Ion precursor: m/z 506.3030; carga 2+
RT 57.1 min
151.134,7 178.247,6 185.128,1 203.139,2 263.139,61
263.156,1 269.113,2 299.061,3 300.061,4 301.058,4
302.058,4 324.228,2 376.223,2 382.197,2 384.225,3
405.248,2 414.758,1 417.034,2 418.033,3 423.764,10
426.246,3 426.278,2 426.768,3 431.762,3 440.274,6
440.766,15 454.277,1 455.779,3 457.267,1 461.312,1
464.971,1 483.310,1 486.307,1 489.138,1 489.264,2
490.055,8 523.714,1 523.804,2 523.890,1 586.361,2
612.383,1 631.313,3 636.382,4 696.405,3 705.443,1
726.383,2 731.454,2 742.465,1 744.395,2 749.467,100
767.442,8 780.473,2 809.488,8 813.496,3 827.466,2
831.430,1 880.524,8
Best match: TPARPLLPF (confidence 99%)
Mods: none | Chemical formula: C49H78N12O11 | Calculated mass: 1010.5913 Da | Precursor mass error: +0.1 ppm | Matched intensity: 58% | Protein match: ADP-ribosylation factor-binding protein GGA3 (GGA3, Q9NZ52) | Protein positions: 545-553 | Organism: Homo sapiens
Fragment annotation:
151.134,7[?] 178.247,6[?] 185.128,1[?] 203.139,2[?] 263.139,61[y2]
263.156,1[?] 269.113,2[?] 299.061,3[?] 300.061,4[?] 301.058,4[?]
302.058,4[?] 324.228,2[int(PLL)] 376.223,2[y3] 382.197,2[?] 384.225,3[?]
405.248,2[?] 414.758,1[b8-H2O 2+] 417.034,2[?] 418.033,3[?] 423.764,10[b8 2+]
426.246,3[b4] 426.278,2[?] 426.768,3[?] 431.762,3[?] 440.274,6[?]
440.766,15[?] 454.277,1[?] 455.779,3[y8 2+] 457.267,1[?] 461.312,1[?]
464.971,1[?] 483.310,1[?] 486.307,1[?] 489.138,1[?] 489.264,2[?]
490.055,8[?] 523.714,1[?] 523.804,2[?] 523.890,1[?] 586.361,2[y5]
612.383,1[?] 631.313,3[?] 636.382,4[b6] 696.405,3[?] 705.443,1[?]
726.383,2[?] 731.454,2[b7-H2O] 742.465,1[y6] 744.395,2[?] 749.467,100[b7]
767.442,8[?] 780.473,2[?] 809.488,8[?] 813.496,3[y7] 827.466,2[?]
831.430,1[?] 880.524,8[?]

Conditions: The origin of the sample is Homo sapiens. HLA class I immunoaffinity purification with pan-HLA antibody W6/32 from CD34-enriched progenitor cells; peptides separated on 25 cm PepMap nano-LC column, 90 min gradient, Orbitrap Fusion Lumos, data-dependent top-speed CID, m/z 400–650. Recorded for this sample: material: CD34-enriched hematopoietic progenitor cells from mobilized blood; clinical group: benign (no hematological malignancy); extract: HLA class I peptides (W6/32 immunoaffinity); method: nano-LC-MS/MS, Orbitrap Fusion Lumos, CID, positive. Enzyme field: none; sample not digested. Fragmentation type: CID.